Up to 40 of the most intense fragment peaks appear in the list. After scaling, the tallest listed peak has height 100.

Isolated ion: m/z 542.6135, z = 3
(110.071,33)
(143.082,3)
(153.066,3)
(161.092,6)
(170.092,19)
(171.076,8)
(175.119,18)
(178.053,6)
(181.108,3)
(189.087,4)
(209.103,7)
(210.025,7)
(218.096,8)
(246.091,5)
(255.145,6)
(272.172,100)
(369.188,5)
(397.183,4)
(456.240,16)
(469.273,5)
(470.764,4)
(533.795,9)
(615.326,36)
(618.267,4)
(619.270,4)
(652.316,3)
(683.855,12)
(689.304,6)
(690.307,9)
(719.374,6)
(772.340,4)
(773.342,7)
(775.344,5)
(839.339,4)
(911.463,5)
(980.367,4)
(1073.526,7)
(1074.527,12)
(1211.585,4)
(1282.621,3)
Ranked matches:
1. TSAHYEENK(tmtpro)SR (near certain, 99%)
Monoisotopic mass: 1624.8130 Da; Bonds covered: 6 of 10; Source protein: Cytoplasmic FMR1-interacting protein 1 (Cyfip1, Q7TMB8); Species: Mus musculus; Measured neutral mass: 1624.819 Da; Order taken from the database: T1-S2, E7-S10
What each peak is: 175.119 is y1 | 469.273 is y5++ | 533.795 is y6++ | 615.326 is y7++ | 683.855 is y8++ | 456.240 is y8+++ | 719.374 is y9++ | 189.087 is b2 | 397.183 is b4 | 171.076 is b2-H2O | 161.092 is a2 | 369.188 is a4 | 110.071 is imm H

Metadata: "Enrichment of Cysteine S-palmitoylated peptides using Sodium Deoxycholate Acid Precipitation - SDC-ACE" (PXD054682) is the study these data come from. Species listed for the study: Acyrthosiphon pisum and Mus musculus. Sample conditions: material: tissue membrane protein fraction (pooled TMT mix of six tissues); tmt channels: kidney, heart, brain, liver, brown adipose tissue, white adipose tissue (2 replicates each), tissue mixture; extract: SDC-ACE enriched de-palmitoylated peptides; method: TMTpro labelling, high pH RP fractionation, Orbitrap Exploris 480, HCD; fraction: high pH fraction 05. Digested with trypsin. These are HCD spectra.